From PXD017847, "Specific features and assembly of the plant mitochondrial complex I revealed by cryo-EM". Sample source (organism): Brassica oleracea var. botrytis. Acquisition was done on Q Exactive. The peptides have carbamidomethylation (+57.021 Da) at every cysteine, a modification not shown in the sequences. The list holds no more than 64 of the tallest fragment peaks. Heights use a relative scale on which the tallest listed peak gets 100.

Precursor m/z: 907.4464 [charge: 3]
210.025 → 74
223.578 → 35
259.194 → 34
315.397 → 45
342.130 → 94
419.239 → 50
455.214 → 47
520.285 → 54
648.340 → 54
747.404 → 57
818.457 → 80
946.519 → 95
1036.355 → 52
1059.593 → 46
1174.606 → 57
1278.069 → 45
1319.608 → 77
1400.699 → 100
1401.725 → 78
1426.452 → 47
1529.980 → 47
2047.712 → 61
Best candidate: no reliable match